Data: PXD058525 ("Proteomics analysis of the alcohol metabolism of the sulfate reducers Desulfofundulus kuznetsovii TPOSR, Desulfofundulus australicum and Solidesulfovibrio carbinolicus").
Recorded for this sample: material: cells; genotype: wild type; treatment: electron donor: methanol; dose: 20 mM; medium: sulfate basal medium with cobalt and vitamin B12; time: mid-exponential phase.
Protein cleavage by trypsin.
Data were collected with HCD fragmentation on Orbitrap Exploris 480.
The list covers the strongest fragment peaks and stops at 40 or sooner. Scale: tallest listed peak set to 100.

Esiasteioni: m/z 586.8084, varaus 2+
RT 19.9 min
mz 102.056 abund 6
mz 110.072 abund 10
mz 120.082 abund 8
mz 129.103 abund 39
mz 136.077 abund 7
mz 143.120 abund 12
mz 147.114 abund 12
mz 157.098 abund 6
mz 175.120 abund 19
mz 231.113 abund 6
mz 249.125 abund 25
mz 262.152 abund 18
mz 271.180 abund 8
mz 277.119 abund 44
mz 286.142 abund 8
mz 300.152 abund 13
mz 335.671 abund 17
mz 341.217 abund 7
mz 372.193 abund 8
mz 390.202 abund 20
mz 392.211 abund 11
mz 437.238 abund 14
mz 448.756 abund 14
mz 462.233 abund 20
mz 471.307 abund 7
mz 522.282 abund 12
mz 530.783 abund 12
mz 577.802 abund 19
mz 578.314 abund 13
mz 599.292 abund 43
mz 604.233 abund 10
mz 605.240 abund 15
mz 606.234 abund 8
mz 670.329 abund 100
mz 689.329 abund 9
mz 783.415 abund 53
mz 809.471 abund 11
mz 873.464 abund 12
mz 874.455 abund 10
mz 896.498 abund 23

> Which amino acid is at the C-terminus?
Arginine (R)

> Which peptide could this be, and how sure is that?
{"EFLIAHAESR": "confident, 99%"}

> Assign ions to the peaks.
175.120: y1 +R
262.152: y2 +S
462.233: y4 +AE
599.292: y5 +H
300.152: y5++
670.329: y6 +A
335.671: y6++
783.415: y7 +I
392.211: y7++
896.498: y8 +L
448.756: y8++
277.119: b2 +EF
390.202: b3 +L
372.193: b3-H2O
102.056: a1
249.125: a2
577.802: prec-H2O++
110.072: imm(H)
120.082: imm(F)